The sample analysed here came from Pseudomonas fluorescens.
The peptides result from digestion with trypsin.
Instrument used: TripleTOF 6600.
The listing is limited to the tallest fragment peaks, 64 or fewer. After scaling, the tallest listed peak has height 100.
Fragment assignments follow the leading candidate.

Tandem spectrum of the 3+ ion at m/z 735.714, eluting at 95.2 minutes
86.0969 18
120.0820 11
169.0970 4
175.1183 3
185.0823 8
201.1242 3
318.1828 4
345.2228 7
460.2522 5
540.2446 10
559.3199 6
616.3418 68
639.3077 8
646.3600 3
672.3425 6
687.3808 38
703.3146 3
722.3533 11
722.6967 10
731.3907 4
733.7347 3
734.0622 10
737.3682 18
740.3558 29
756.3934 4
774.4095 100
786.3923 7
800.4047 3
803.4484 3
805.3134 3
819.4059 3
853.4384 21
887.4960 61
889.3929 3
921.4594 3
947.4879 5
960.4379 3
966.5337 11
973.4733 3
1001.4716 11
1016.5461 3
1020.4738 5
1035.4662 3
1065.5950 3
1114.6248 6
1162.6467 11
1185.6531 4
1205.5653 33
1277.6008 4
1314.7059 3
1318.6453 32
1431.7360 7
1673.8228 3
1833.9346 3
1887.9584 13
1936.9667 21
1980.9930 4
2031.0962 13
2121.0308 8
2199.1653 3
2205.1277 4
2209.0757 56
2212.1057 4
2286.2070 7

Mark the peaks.
86.0969 = Imm-L/I | 120.0820 = Imm-F | 169.0970 = internal PA | 175.1183 = y1 | 201.1242 = internal LS | 318.1828 = b3 | 345.2228 = y3 | 460.2522 = y4 | 559.3199 = y5 | 616.3418 = y6 | 672.3425 = b7 | 687.3808 = y7 | 756.3934 = y8-H2O | 774.4095 = y8 | 800.4047 = b9 | 887.4960 = y9 | 1020.4738 = b11 | 1114.6248 = y12 | 1185.6531 = y13 | 1205.5653 = b14 | 1318.6453 = b15 | 1431.7360 = b16 | 1887.9584 = y21 | 2205.1277 = p

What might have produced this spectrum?
GLFPAGEGAGYAGGILSAGVDGIR (very strong)

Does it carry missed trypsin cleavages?
No site was missed.